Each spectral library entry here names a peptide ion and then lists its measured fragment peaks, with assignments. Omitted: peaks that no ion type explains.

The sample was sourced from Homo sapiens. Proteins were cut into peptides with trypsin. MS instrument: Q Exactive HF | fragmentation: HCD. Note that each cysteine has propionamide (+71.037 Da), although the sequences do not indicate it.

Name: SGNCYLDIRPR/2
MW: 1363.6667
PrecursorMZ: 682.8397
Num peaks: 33
112.087 5 imm R-NH3
136.076 5 imm Y
145.060 3 b2
157.109 4 y1-H2O
175.119 15 y1
201.123 10 LD-CO internal
229.118 9 LD internal
241.092 2 b3-H2O
254.160 3 y2-H2O
255.145 3 y2-NH3
259.104 11 b3
272.171 35 y2
289.097 3 NC internal
310.122 4 CY-CO internal
338.119 4 CY internal
405.153 6 a4
411.246 9 y3-NH3
428.277 4 y3
433.147 17 b4
466.768 5 y7++
524.331 20 y4-NH3
541.355 100 y4
566.231 4 CYLD internal
610.813 3 y9++
639.351 19 y5-NH3
656.381 9 y5
674.329 20 p-NH3++
752.440 25 y6-NH3
769.465 10 y6
824.322 18 b7
915.504 19 y7-NH3
932.534 4 y7
1093.506 11 b9
Certainty: 0.99

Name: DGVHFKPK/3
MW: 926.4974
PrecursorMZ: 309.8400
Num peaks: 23
70.066 20 imm P
72.082 100 imm V
84.081 35 imm K-NH3
88.040 43 a1
101.108 4 imm K
110.072 33 imm H
120.081 29 imm F
122.587 3 y2++
129.102 49 y1-H2O
130.086 8 y1-NH3
145.061 5 a2
147.113 27 y1
226.155 13 y2-H2O
237.135 4 VH internal
244.166 50 y2
285.135 6 HF internal
294.157 4 GVH internal
303.837 4 p-H2O+++
328.698 17 y5++
406.742 5 y7++
407.245 5 y7++ M+1
413.229 3 HFK internal
519.331 4 y4
Certainty: 0.99

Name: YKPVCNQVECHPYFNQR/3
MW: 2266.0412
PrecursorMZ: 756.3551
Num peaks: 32
169.133 23 PV-CO internal
175.119 9 y1
197.129 10 PV internal
275.138 8 b2-NH3
292.166 16 b2
371.173 8 PVC internal
412.705 8 y6++
417.154 9 CNQ internal
417.219 7 y3
485.216 6 PVCN internal
516.222 6 VCNQ internal
564.289 13 y4
568.255 6 y8++
613.279 8 PVCNQ internal
659.303 20 y15+++
712.345 5 PVCNQV internal
727.355 16 y5
803.366 7 y12++
803.872 8 y12++ M+1
824.404 100 y6
881.878 9 y13-NH3++
890.389 33 y13++
939.917 8 y14++
961.465 22 y7
979.938 5 y15-NH3++
980.443 12 y15-NH3++ M+1
988.450 51 y15++
1135.510 16 y8
1264.553 19 y9
1265.553 19 y9 M+1
1363.615 10 y10
1364.621 11 y10 M+1
Certainty: 0.99

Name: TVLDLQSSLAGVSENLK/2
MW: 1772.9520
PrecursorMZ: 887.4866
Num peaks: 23
129.102 10 y1-H2O
130.086 6 y1-NH3
147.112 9 y1
173.128 100 a2
201.123 98 b2
228.133 7 NL internal
229.118 9 LD internal
242.149 9 LQ internal
260.195 5 y2
374.238 24 y3
411.220 14 b4-H2O
429.233 41 b4
524.308 9 b5-H2O
590.311 58 y5
746.404 68 y7
817.438 64 y8
930.513 26 y9
1017.557 37 y10
1104.580 87 y11
1215.625 11 y12-NH3
1232.635 33 y12
1345.746 12 y13
1460.741 13 y14
Certainty: 0.99